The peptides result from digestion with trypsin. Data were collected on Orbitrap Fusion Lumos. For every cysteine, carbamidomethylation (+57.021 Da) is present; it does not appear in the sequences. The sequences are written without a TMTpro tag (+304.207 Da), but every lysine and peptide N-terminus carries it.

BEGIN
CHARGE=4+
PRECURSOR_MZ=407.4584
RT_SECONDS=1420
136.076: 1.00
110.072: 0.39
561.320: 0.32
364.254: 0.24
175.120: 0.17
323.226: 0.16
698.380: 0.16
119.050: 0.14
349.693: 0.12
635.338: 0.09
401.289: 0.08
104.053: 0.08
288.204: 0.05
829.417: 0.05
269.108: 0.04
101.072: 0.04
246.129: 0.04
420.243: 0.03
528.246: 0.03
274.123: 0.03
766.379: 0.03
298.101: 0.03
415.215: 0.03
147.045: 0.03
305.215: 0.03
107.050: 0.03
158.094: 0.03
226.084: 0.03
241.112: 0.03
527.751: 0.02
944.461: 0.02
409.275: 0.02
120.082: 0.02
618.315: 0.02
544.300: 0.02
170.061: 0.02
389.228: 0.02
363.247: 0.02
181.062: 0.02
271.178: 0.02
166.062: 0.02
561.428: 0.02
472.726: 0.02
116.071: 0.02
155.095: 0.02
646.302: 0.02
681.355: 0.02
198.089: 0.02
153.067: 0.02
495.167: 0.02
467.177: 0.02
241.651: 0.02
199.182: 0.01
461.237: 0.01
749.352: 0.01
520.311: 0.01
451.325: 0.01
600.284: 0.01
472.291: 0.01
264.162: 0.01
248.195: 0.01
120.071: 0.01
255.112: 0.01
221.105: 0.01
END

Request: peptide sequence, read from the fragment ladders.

Precursor record: m/z 407.4584 | charge 4+ | neutral mass 1625.804 Da.

The y series is read from the C-terminus and starts from water plus a proton (19.018):
y1 175.120: +156.102 = R
y2 288.204: +113.084 = L/I
y3 401.289: +113.085 = L/I
y4 561.320: +160.031 = C(+57.02)
y5 698.380: +137.060 = H
y6 829.417: +131.037 = M
What is left from the last y ion to MH+: 797.39 = a stretch of undetermined residues

Reading, N- to C-terminus: <797.39>MHCLLR (unresolved stretches are given as masses). Mass does not tell L from I, so L stands for either.

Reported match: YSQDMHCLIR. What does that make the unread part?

(+304.21)-YSQD weighs 797.388, for the gap of 797.39.
Whole peptide: calculated 1625.798 Da, measured 1625.804.

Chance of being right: 0.99
Fragment matches: 175.120 -> y1, 288.204 -> y2, 401.289 -> y3, 561.320 -> y4, 698.380 -> y5, 349.693 -> y5 2+, 829.417 -> y6, 415.215 -> y6 2+, 472.726 -> y7 2+, 158.094 -> y1-NH3, 271.178 -> y2-NH3, 681.355 -> y5-NH3, 527.751 -> y8-H2O 2+, 528.246 -> y8-NH3 2+, 241.112 -> internal MH-CO, 246.129 -> internal CL-CO, 269.108 -> internal MH, 274.123 -> internal CL, 298.101 -> internal HC, 101.072 -> imm(Q), 104.053 -> imm(M), 110.072 -> imm(H), 136.076 -> imm(Y), 305.215 -> tag ion